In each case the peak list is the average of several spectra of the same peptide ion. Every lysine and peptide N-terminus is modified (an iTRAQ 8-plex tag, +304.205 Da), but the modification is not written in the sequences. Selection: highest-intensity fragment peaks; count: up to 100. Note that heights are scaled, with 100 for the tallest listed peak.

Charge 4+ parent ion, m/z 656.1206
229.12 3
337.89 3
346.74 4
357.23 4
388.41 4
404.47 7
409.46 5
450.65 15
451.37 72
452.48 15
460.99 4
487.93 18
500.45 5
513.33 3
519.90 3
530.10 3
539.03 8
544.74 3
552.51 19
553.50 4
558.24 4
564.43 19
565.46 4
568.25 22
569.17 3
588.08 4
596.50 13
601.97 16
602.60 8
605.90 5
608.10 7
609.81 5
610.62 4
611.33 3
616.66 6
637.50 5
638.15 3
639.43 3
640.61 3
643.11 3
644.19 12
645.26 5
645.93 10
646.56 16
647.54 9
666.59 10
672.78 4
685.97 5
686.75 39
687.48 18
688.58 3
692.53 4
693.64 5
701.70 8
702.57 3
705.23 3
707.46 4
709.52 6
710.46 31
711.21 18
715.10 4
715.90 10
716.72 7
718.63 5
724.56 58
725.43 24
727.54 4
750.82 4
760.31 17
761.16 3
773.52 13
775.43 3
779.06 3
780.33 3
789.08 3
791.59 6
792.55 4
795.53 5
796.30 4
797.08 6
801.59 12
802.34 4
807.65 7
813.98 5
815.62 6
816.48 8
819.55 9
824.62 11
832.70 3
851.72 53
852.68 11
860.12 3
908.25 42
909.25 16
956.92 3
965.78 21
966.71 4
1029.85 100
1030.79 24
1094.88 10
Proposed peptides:
1) DLIEQAEVEVDRLDQLK, probability 99%
Bonds covered: 12 of 16 | Residues the ladder does not order: D1-E4, Q5-A6
Fragment ions:
| m/z | ion |
|---|---|
| 451.37 | y1+ |
| 452.48 | y1+ iso1 |
| 487.93 | b6++ |
| 539.03 | y6++ |
| 552.51 | b7++ |
| 564.43 | y2+ |
| 565.46 | y2+ iso1 |
| 596.50 | y7++ |
| 601.97 | b8++ |
| 645.93 | y8++ |
| 666.59 | b9++ |
| 692.53 | y3+ |
| 710.46 | y9++ |
| 715.90 | b10++ |
| 760.31 | y10++ |
| 773.52 | b11++ |
| 775.43 | b4+ |
| 807.65 | y4+ |
| 824.62 | y11++ |
| 851.72 | b12++ |
| 908.25 | b13++ |
| 965.78 | b14++ |
| 1029.85 | b15++ |

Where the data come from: This one is from Arabidopsis thaliana. The method of fragmentation was CID. Fragments were measured at unit resolution, so match them within 0.5 m/z.